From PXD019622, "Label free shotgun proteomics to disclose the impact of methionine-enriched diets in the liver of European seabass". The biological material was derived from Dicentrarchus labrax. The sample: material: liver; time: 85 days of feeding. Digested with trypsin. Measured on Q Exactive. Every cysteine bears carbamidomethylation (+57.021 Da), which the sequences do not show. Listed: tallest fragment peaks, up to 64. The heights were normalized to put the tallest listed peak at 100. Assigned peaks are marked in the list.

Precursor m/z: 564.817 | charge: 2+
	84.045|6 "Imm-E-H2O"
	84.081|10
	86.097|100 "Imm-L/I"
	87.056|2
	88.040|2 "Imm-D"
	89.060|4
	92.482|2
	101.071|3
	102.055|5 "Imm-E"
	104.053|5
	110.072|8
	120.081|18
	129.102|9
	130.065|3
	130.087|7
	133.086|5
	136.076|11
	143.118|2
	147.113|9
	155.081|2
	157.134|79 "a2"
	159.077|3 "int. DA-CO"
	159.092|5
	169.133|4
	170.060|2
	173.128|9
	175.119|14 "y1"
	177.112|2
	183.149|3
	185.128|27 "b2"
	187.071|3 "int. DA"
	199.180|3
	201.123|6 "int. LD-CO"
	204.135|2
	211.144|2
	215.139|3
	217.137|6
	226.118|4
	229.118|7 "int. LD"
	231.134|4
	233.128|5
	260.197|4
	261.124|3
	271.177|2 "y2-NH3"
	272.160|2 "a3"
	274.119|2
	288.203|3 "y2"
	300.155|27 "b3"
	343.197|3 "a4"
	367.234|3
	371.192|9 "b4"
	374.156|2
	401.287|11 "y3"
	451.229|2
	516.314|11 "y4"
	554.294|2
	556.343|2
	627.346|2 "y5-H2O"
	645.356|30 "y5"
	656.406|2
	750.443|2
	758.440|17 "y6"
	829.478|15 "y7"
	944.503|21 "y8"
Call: ALDAIEDIIR
Estimated confidence: very high
Modified residues: none
Calculated mass: 1127.6186 Da
Backbone bonds with an ion: 8 of 9
Protein: Apolipoprotein Ba (apoba, A0A8C4DSJ0)
Protein positions: 2186-2195
Protein's organism: Dicentrarchus labrax
Order taken from the database: A1-L2